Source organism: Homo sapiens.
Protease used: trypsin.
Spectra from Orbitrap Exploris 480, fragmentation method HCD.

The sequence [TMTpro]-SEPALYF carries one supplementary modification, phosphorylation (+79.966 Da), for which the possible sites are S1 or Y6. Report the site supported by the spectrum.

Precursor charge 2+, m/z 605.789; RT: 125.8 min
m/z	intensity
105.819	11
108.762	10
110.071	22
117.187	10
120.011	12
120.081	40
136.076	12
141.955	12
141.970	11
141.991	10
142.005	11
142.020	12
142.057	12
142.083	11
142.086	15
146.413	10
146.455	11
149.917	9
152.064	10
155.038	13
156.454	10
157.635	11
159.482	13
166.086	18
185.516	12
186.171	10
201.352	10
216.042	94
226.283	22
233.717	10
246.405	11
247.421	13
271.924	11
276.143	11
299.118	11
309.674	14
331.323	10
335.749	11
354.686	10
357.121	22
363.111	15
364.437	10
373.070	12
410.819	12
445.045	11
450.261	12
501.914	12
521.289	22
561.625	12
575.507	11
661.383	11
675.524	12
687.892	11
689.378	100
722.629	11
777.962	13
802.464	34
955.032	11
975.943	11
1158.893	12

So it is Y6: [TMTpro]-SEPALY[Phospho]F. The ions b_2 at 521.289, b_4 at 689.378 and b_5 at 802.464 fit Y6 and not S1.

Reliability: 99%
Peaks accounted for:
- b_4, 689.378
- immonium Y(ph), 216.042
- immonium F, 120.081
- b_5, 802.464
- b_2, 521.289
- y_1, 166.086
- immonium Y, 136.076
- a_4, 661.383